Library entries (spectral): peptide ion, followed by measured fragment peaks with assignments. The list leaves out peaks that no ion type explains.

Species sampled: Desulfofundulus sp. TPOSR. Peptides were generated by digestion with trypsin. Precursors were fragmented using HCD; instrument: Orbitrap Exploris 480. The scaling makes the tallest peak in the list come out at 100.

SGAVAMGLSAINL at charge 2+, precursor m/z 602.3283
104.054: 11 immonium M
132.103: 34 y(1)
145.062: 27 b(2)
216.099: 100 b(3)
228.136: 31 y(2)-H2O
229.119: 73 y(2)-NH3
246.146: 75 y(2)
272.163: 13 internal LSA
287.174: 31 a(4)
297.156: 13 b(4)-H2O
299.173: 11 internal AIN
315.169: 26 b(4)
329.182: 18 internal GLSA
359.229: 11 y(3)
368.193: 15 b(5)-H2O
386.204: 48 b(5)
517.244: 17 b(6)
574.267: 18 b(7)
687.355: 25 b(8)
756.376: 22 b(9)-H2O
827.418: 26 b(10)-H2O
845.431: 22 b(10)
958.518: 9 b(11)
Estimated probability: 99%